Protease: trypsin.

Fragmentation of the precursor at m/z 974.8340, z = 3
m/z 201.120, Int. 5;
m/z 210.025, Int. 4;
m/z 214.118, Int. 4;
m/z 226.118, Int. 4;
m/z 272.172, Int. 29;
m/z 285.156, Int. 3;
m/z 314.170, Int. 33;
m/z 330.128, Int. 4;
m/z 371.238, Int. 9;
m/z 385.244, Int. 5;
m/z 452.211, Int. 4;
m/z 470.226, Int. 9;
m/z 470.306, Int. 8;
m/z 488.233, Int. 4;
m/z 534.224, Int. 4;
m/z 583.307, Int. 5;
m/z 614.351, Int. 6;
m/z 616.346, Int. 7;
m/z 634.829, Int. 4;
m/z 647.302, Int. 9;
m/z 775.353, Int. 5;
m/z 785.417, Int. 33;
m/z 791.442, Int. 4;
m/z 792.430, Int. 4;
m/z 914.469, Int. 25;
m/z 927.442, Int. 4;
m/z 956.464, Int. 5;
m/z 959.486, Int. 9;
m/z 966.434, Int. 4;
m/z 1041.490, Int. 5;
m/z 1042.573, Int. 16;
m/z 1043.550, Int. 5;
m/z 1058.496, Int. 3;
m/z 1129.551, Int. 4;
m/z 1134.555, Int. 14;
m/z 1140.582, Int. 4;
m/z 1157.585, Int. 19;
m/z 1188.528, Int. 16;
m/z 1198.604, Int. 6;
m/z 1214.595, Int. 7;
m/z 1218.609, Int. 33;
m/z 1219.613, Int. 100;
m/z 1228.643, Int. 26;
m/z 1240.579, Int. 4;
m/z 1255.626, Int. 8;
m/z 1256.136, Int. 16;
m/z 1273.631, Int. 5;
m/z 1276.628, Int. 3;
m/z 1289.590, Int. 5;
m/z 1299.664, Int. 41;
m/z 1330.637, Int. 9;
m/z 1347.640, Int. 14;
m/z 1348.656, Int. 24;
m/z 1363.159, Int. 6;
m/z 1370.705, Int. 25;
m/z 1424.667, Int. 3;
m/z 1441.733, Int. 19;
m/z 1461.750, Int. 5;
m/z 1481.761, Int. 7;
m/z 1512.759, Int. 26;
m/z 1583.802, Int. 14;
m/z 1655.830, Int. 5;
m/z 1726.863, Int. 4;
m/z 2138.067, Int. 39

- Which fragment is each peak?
  272.17 (y2), 371.24 (y3), 470.31 (y4), 914.47 (y7), 1042.57 (y8), 1157.59 (y9), 1228.64 (y10), 1299.66 (y11), 1370.71 (y12), 1441.73 (y13), 1512.76 (y14), 1583.80 (y15), 1255.63 (y24(2+)), 314.17 (b3), 785.42 (b7), 956.46 (b9), 634.83 (b12(2+)), 1481.76 (b15), 2138.07 (b22), 1276.63 (b25(2+)), 1140.58 (y9-17), 470.23 (b9-17(2+)), 1218.61 (b24-17(2+)), 1461.75 (p(2+)), 214.12 (int AAA), 285.16 (int GNL), 330.13 (int DVD), 1256.14 (y24(2+) 13C)

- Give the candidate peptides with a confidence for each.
  VVDVDKEGNLQAAAAAAAADKEWEVVPR
Confidence in the match: near certain